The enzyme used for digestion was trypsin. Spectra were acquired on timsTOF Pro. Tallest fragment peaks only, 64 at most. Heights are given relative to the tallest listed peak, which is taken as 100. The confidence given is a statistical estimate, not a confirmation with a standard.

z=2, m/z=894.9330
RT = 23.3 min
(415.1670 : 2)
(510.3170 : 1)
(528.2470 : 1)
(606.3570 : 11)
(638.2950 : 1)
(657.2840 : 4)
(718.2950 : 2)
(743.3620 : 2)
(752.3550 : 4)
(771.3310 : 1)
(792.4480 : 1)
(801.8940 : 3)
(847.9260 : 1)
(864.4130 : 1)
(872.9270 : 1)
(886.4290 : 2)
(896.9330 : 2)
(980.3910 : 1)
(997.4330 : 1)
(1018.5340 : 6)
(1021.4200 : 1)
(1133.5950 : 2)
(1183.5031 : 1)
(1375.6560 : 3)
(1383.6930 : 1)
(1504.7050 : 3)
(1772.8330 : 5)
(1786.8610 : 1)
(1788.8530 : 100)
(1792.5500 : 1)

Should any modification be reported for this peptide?
No, nothing to report.

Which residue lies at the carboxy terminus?
Lysine, K.

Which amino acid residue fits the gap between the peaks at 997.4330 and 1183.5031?
Observed 186.0701, residue mass 186.0793, matched to tryptophan (W).

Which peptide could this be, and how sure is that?
ADVQNENPEWPAYKK [99%]

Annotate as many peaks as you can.
b5	528.2470
y5	606.3570
b6	657.2840
y12-H2O(2+)	743.3620
y12(2+)	752.3550
b7	771.3310
y6	792.4480
y13(2+)	801.8940
p-NH3(2+)	886.4290
b9-NH3	980.3910
b9	997.4330
y8	1018.5340
b10	1183.5031
y11	1375.6560
p	1788.8530

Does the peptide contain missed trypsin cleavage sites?
The peptide has 1, after K14.

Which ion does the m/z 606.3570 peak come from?
m/z 606.3570, ion y5, the last 5 residues (PAYKK), charge 1+.